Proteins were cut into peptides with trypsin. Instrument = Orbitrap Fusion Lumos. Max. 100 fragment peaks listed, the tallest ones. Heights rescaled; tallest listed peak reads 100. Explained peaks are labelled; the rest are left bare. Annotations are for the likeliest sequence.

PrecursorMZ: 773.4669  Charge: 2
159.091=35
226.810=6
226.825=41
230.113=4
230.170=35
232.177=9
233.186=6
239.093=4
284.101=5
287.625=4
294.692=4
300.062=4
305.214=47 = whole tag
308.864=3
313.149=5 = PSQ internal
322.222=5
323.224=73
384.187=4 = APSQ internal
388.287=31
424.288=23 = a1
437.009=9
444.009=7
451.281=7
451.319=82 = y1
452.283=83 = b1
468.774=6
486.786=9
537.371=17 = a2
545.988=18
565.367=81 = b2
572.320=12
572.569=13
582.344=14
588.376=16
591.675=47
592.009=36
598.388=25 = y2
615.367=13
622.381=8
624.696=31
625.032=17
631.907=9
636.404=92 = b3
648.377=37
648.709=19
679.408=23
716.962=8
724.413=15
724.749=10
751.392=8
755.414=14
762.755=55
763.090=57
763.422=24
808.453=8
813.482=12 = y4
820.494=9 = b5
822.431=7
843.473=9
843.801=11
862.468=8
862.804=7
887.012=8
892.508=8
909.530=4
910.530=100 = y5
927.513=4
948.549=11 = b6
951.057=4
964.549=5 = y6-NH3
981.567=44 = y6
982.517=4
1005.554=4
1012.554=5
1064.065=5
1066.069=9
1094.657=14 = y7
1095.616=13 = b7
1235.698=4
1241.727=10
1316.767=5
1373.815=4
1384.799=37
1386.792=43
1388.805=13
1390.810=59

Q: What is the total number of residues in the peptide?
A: Number of residues: 8.

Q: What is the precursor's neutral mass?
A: The value is 1544.919 Da, the product of (m/z − 1.00728) and 2.

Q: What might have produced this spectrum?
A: [+304.2071]-FIAPSQFK[+304.2071]
Probability correct: 0.99
Not ruled out: none close